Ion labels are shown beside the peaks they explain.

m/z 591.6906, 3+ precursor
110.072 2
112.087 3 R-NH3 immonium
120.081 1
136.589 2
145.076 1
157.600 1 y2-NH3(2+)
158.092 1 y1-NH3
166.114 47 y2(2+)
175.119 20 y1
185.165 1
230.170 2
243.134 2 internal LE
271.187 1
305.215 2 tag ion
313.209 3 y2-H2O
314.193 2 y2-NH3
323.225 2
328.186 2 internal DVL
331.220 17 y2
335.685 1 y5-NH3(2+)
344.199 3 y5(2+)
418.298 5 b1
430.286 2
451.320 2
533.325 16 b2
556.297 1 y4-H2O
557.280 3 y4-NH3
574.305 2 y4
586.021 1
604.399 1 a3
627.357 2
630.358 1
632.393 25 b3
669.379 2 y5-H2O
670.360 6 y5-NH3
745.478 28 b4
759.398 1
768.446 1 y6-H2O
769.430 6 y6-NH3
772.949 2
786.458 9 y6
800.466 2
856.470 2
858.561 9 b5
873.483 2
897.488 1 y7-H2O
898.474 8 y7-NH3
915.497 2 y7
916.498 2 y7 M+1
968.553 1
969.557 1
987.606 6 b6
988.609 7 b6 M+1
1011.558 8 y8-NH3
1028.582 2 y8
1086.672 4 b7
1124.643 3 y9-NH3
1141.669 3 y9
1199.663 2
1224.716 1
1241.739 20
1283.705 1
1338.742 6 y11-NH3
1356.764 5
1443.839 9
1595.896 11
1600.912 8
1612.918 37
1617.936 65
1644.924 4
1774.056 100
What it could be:
- [TMTpro]-IDVLLEVLQDRR [high, 99%]
PTMs: a TMTpro tag on the N-terminus | Precursor error: +1.1 ppm | Matched intensity: 48% | Cleavages seen: 10 of 11 | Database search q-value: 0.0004 | From protein: LOW QUALITY PROTEIN: coiled-coil domain-containing protein 141 (CCDC141, A0A9F2N2T5) | Location: 220-231 | Species: Python bivittatus

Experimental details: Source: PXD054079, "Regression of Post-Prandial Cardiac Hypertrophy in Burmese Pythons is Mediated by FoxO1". The biological material was derived from Python bivittatus. For digestion, trypsin was used. Instrument = Q Exactive HF-X. Fragments with a clear isotope pattern were recalculated as singly charged ions.